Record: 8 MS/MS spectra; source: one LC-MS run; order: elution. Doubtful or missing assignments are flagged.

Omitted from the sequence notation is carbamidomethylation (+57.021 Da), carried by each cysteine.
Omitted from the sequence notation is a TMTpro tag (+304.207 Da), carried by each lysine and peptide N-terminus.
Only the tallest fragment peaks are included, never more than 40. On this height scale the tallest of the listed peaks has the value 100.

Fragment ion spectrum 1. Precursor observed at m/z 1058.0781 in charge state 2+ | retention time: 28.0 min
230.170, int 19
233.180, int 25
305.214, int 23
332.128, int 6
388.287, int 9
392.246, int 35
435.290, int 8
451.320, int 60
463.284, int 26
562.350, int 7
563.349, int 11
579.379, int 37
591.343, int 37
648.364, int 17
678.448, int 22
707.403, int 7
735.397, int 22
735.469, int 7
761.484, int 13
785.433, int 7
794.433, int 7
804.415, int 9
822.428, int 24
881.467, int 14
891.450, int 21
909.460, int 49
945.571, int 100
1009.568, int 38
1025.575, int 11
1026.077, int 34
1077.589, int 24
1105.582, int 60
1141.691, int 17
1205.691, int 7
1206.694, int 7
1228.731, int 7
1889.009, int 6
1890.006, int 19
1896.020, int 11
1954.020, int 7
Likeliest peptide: SAQGSSSPVPSM(+15.99)VQK picked at isotope +1 [0.98]
Modified residues: oxidation on M12
Calculated monoisotopic mass: 2113.1334 Da
Cleavages seen: 11 of 14
Protein match: Nuclear pore complex protein Nup214 (NUP214, P35658)
Taxon: Homo sapiens
Residues the ladder does not order: P8-V9, P10-M12
Interpreted peaks: cleaved tag at 305.214, PSM(+15.99) internal at 332.128, b1 at 392.246, a2 at 435.290, y1 at 451.320, b2 at 463.284, y2-NH3 at 562.350, a3 at 563.349, y2 at 579.379, b3 at 591.343, b4 at 648.364, y3 at 678.448, a5 at 707.403, b5 at 735.397, y4-CH4SO at 761.484, a6 at 794.433, b6-H2O at 804.415, b6 at 822.428, a7 at 881.467, b7-H2O at 891.450, b7 at 909.460, y6-CH4SO at 945.571, y6 at 1009.568, precursor-CH4SO++ at 1025.575, precursor-CH4SO++ isotope at 1026.077, a9 at 1077.589, b9 at 1105.582, y8-CH4SO at 1141.691, y8 at 1205.691, y8 isotope at 1206.694, y9-CH4SO at 1228.731

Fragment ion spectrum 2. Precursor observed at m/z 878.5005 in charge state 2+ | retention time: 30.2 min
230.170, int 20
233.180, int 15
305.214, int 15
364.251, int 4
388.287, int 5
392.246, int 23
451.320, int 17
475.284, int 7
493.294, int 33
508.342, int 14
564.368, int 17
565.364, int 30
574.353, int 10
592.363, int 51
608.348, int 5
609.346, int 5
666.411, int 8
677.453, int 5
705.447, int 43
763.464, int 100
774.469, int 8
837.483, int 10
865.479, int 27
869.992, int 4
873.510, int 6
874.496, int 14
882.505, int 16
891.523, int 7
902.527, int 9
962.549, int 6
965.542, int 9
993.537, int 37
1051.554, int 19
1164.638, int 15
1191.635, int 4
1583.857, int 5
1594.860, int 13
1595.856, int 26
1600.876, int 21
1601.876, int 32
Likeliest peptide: SGTSGVPPMAGGK picked at isotope +2 [0.35]; STGSGVPPMAGGK picked at isotope +2 [0.05]
Interpreted peaks (best match): cleaved tag at 305.214, a1 at 364.251, b1 at 392.246, y1 at 451.320, y2 at 508.342, y3 at 565.364

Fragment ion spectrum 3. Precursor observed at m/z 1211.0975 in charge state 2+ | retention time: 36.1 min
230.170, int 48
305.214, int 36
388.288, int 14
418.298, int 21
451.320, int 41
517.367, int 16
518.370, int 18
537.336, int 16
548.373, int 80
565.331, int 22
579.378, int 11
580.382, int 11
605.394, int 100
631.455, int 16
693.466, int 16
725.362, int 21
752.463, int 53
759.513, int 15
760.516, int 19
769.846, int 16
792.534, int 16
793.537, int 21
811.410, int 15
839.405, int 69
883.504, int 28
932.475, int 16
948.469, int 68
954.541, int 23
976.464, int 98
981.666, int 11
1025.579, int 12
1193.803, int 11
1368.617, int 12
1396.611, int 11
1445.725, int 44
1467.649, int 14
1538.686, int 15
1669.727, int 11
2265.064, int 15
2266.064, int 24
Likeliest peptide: PYCNHPCYAAMFGPK [0.99]
Modified residues: only the fixed ones
Calculated monoisotopic mass: 2420.1725 Da
Mass error: +3.3 ppm
Cleavages seen: 11 of 14
Protein match: Cysteine-rich protein 1 (CRIP1, P50238)
Taxon: Homo sapiens
Residues the ladder does not order: P1-Y2, P6-Y8
Interpreted peaks: cleaved tag at 305.214, y1 at 451.320, a2 at 537.336, y2 at 548.373, b2 at 565.331, y3 at 605.394, b3 at 725.362, y4 at 752.463, b10++ at 769.846, a4 at 811.410, b4 at 839.405, y5 at 883.504, a5 at 948.469, y6 at 954.541, b5 at 976.464, y7 at 1025.579, a8 at 1368.617, b8 at 1396.611, y10 at 1445.725, b9 at 1467.649, b10 at 1538.686, b11 at 1669.727

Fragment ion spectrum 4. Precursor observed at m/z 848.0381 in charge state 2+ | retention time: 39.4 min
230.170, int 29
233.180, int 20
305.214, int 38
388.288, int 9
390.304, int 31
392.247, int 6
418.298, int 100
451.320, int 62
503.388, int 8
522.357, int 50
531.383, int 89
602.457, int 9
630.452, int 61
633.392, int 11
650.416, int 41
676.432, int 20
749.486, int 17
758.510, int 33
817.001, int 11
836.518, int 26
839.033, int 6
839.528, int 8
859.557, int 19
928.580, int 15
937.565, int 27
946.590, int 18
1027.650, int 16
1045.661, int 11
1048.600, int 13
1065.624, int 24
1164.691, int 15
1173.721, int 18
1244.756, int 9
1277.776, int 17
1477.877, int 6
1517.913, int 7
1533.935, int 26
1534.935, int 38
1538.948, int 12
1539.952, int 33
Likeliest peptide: LLVQTSVQAK [0.99]
Modified residues: only the fixed ones
Calculated monoisotopic mass: 1694.0588 Da
Mass error: +1.7 ppm
Cleavages seen: 9 of 9
Protein match: MHC class II regulatory factor RFX1 (RFX1, P22670)
Taxon: Homo sapiens
Residues the ladder does not order: none
Interpreted peaks: cleaved tag at 305.214, a1 at 390.304, b1 at 418.298, y1 at 451.320, a2 at 503.388, y2 at 522.357, b2 at 531.383, a3 at 602.457, b3 at 630.452, y3-NH3 at 633.392, y3 at 650.416, y4 at 749.486, b4 at 758.510, y5 at 836.518, precursor-H2O++ at 839.033, precursor-NH3++ at 839.528, b5 at 859.557, b6-H2O at 928.580, y6 at 937.565, b6 at 946.590, b7-H2O at 1027.650, b7 at 1045.661, y7-NH3 at 1048.600, y7 at 1065.624, y8 at 1164.691, b8 at 1173.721, b9 at 1244.756, y9 at 1277.776

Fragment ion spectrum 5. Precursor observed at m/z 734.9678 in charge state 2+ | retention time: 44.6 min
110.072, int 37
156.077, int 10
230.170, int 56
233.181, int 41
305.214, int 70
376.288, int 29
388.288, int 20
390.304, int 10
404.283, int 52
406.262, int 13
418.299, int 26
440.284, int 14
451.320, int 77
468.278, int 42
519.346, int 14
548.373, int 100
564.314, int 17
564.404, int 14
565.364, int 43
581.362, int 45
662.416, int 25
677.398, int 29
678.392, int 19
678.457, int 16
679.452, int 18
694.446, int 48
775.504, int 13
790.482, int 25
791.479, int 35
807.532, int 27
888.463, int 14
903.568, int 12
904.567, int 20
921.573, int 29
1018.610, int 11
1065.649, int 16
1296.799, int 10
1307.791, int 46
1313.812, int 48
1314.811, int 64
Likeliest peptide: YLLLNPK [0.85]
Modified residues: only the fixed ones
Calculated monoisotopic mass: 1467.9310 Da
Mass error: -6.8 ppm
Cleavages seen: 6 of 6
Residues the ladder does not order: none
Interpreted peaks: cleaved tag at 305.214, a1 at 440.284, y1 at 451.320, b1 at 468.278, y2 at 548.373, b2 at 581.362, y3 at 662.416, b3 at 694.446, y4 at 775.504, b4 at 807.532, b5-H2O at 903.568, b5 at 921.573

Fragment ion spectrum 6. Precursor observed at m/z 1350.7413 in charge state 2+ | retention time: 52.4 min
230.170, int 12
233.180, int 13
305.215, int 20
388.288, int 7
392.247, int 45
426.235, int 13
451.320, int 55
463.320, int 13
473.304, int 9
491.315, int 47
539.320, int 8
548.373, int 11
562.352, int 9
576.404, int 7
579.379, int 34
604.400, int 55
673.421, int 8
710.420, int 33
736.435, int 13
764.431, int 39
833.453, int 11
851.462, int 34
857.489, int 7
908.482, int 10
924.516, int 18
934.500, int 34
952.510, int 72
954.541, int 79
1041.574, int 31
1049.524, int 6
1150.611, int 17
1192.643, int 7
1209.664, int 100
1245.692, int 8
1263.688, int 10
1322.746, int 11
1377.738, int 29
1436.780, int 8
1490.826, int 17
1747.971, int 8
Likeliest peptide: SVLCSTPTINIPASPFMQK picked at isotope +1 [0.99]
Modified residues: only the fixed ones
Calculated monoisotopic mass: 2698.4683 Da
Cleavages seen: 16 of 18
Protein match: Lymphokine-activated killer T-cell-originated protein kinase (PBK, Q96KB5)
Taxon: Homo sapiens
Residues the ladder does not order: P7-T8, P12-A13
Interpreted peaks: cleaved tag at 305.215, b1 at 392.247, PTIN internal at 426.235, y1 at 451.320, a2 at 463.320, b2-H2O at 473.304, b2 at 491.315, PTINI internal at 539.320, y2-NH3 at 562.352, a3 at 576.404, y2 at 579.379, b3 at 604.400, y3 at 710.420, a4 at 736.435, b4 at 764.431, b5-H2O at 833.453, b5 at 851.462, y4 at 857.489, a6 at 924.516, b6-H2O at 934.500, b6 at 952.510, y5 at 954.541, y6 at 1041.574, b8 at 1150.611, y8-NH3 at 1192.643, y8 at 1209.664, b9-H2O at 1245.692, b9 at 1263.688, y9 at 1322.746, b10 at 1377.738, y10 at 1436.780, b11 at 1490.826, y13 at 1747.971

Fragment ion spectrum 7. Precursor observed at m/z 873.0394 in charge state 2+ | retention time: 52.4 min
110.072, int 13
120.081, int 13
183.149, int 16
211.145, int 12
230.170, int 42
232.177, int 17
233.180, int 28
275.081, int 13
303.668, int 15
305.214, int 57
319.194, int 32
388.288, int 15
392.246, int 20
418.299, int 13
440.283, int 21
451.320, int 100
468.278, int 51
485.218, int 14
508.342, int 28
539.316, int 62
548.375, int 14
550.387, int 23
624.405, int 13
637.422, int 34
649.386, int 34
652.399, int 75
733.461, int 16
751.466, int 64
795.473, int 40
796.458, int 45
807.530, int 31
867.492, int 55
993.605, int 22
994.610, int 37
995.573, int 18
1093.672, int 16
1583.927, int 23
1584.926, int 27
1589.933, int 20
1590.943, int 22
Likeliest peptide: YALVWGLSVK picked at isotope +1 [0.99]
Modified residues: only the fixed ones
Calculated monoisotopic mass: 1743.0580 Da
Cleavages seen: 8 of 9
Protein match: Developmentally-regulated GTP-binding protein 1 (DRG1, Q9Y295)
Taxon: Homo sapiens
Residues the ladder does not order: G6-L7
Interpreted peaks: cleaved tag at 305.214, a1 at 440.283, y1 at 451.320, b1 at 468.278, b2 at 539.316, y2 at 550.387, a3 at 624.405, y3 at 637.422, b3 at 652.399, b4-H2O at 733.461, b4 at 751.466, y5 at 807.530, y6 at 993.605, y6 isotope at 994.610

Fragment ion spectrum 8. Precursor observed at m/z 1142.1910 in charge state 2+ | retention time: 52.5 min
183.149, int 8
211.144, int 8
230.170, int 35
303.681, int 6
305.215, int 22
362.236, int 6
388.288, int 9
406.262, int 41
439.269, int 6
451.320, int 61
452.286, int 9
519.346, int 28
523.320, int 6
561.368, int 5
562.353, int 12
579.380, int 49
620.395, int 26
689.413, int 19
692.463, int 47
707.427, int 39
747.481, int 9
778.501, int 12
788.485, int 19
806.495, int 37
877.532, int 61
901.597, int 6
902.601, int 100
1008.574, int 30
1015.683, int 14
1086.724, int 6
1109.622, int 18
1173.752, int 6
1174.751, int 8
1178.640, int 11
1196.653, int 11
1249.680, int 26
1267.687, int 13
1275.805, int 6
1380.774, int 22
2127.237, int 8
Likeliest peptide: TITSVAMTSALPIIQK picked at isotope +1 [0.99]
Modified residues: only the fixed ones
Calculated monoisotopic mass: 2281.3576 Da
Cleavages seen: 14 of 15
Protein match: Perilipin-2 (PLIN2, Q99541)
Taxon: Homo sapiens
Residues the ladder does not order: P12-I13
Interpreted peaks: LP-CO internal at 183.149, LP internal at 211.144, cleaved tag at 305.215, b1 at 406.262, y1 at 451.320, PIIQ internal at 452.286, b2 at 519.346, y2-H2O at 561.368, y2-NH3 at 562.353, y2 at 579.380, b3 at 620.395, b4-H2O at 689.413, y3 at 692.463, b4 at 707.427, a5 at 778.501, y12++ at 788.485, b5 at 806.495, b6 at 877.532, y5 at 902.601, b7 at 1008.574, y6 at 1015.683, y7 at 1086.724, b8 at 1109.622, y8 at 1173.752, y8 isotope at 1174.751, b9-H2O at 1178.640, b9 at 1196.653, b10-H2O at 1249.680, b10 at 1267.687, b11 at 1380.774

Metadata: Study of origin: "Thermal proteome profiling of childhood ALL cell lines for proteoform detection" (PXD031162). This one is from Homo sapiens. Conditions of this sample: material: cells; health: childhood B cell precursor acute lymphoblastic leukemia; extract: soluble protein after heat treatment; fraction: 56. The proteins were cleaved with trypsin. Mass spectrometer Q Exactive HF, fragmentation HCD.